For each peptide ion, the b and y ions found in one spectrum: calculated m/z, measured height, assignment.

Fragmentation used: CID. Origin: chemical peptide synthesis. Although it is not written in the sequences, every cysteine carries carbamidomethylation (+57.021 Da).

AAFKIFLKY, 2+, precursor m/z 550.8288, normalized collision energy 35
1. 182.0812 (113) = y1
2. 266.1681 (4) = b5++
3. 290.1499 (38) = b3
4. 310.1761 (189) = y2
5. 342.2100 (5) = y5++
6. 396.2444 (11) = b7++
7. 406.2574 (24) = y6++
8. 418.2449 (70) = b4
9. 423.2602 (78) = y3
10. 460.2918 (105) = b8++
11. 479.7917 (461) = y7++
12. 515.3102 (148) = y8++
13. 531.3289 (176) = b5
14. 570.3286 (127) = y4
15. 678.3973 (204) = b6
16. 683.4127 (231) = y5
17. 791.4814 (1000) = b7
18. 811.5076 (128) = y6
19. 919.5764 (168) = b8
20. 958.5760 (105) = y7
21. 1029.6132 (6) = y8

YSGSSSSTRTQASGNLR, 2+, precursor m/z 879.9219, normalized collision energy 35
1. 251.1026 (23) = b2
2. 288.2030 (57) = y2
3. 308.1241 (22) = b3
4. 395.1561 (21) = b4
5. 402.2459 (44) = y3
6. 457.2041 (18) = b9++
7. 459.2674 (182) = y4
8. 482.1881 (16) = b5
9. 501.7756 (56) = y9++
10. 507.7280 (14) = b10++
11. 546.2994 (359) = y5
12. 552.2994 (78) = y10++
13. 569.2202 (26) = b6
14. 571.7573 (6) = b11++
15. 595.8154 (95) = y11++
16. 607.2758 (9) = b12++
17. 617.3365 (448) = y6
18. 639.3315 (138) = y12++
19. 650.7918 (17) = b13++
20. 656.2522 (21) = b7
21. 679.3026 (17) = b14++
22. 682.8475 (88) = y13++
23. 726.3635 (88) = y14++
24. 736.3240 (52) = b15++
25. 745.3951 (323) = y7
26. 754.8742 (273) = y15++
27. 757.2999 (27) = b8
28. 792.8661 (77) = b16++
29. 798.3903 (105) = y16++
30. 846.4428 (1000) = y8
31. 913.4010 (298) = b9
32. 1002.5439 (18) = y9
33. 1014.4487 (109) = b10
34. 1103.5916 (34) = y10
35. 1142.5072 (259) = b11
36. 1190.6237 (28) = y11
37. 1213.5443 (279) = b12
38. 1277.6556 (11) = y12
39. 1300.5764 (157) = b13
40. 1357.5979 (111) = b14
41. 1364.6876 (3) = y13
42. 1471.6407 (189) = b15
43. 1508.7412 (4) = y15
44. 1584.7249 (317) = b16

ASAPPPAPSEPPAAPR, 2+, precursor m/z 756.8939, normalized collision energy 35
1. 230.1135 (1) = b3
2. 272.1717 (6) = y2
3. 327.1663 (4) = b4
4. 343.2088 (3) = y3
5. 412.7167 (1) = y8++
6. 414.2459 (1) = y4
7. 424.2191 (3) = b5
8. 461.2431 (4) = y9++
9. 496.7616 (1) = y10++
10. 511.2987 (1) = y5
11. 521.2719 (1) = b6
12. 545.2880 (12) = y11++
13. 592.3090 (38) = b7
14. 593.8144 (36) = y12++
15. 608.3515 (45) = y6
16. 642.3408 (1000) = y13++
17. 677.8593 (130) = y14++
18. 689.3617 (1) = b8
19. 721.3754 (2) = y15++
20. 737.3940 (4) = y7
21. 776.3937 (2) = b9
22. 824.4261 (1) = y8
23. 905.4363 (29) = b10
24. 921.4789 (88) = y9
25. 992.5160 (3) = y10
26. 1002.4891 (1) = b11
27. 1089.5687 (18) = y11
28. 1099.5419 (1) = b12
29. 1170.5790 (6) = b13
30. 1186.6215 (36) = y12
31. 1241.6161 (13) = b14
32. 1283.6743 (5) = y13
33. 1338.6688 (1) = b15
34. 1354.7114 (1) = y14

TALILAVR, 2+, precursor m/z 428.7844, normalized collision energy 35
1. 173.0921 (365) = b2
2. 175.1190 (37) = y1
3. 274.1874 (135) = y2
4. 286.1761 (410) = b3
5. 286.2000 (410) = y5++
6. 342.7420 (311) = y6++
7. 345.2245 (365) = y3
8. 378.2605 (4) = y7++
9. 399.2602 (520) = b4
10. 458.3085 (945) = y4
11. 512.3442 (235) = b5
12. 571.3926 (667) = y5
13. 583.3813 (113) = b6
14. 682.4498 (53) = b7
15. 684.4767 (1000) = y6
16. 755.5138 (10) = y7